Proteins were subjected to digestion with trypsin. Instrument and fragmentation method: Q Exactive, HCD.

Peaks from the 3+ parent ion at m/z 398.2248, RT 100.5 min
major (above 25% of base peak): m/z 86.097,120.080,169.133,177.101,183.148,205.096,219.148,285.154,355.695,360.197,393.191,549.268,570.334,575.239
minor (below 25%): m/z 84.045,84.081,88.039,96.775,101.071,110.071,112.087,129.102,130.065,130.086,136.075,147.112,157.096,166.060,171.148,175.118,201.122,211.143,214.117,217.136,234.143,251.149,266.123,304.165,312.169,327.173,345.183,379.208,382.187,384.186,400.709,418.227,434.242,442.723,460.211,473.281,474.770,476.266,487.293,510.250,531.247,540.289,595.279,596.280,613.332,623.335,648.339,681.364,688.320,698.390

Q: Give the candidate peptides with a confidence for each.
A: IMIHQPLGGAR - 99%

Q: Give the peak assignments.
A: [(175.118, "y1 +R"), (360.197, "y4 +GGA"), (473.281, "y5 +L"), (570.334, "y6 +P"), (698.390, "y7 +Q"), (418.227, "y8²⁺ +H"), (474.770, "y9²⁺ +I"), (540.289, "y10²⁺ +M"), (623.335, "b5"), (312.169, "b5²⁺"), (681.364, "y7-NH3"), (217.136, "a2"), (379.208, "int IHQ"), (382.187, "int MIH"), (510.250, "int MIHQ"), (84.045, "immonium Q-NH3"), (86.097, "immonium L/I"), (101.071, "immonium Q"), (110.071, "immonium H"), (112.087, "immonium R-NH3")]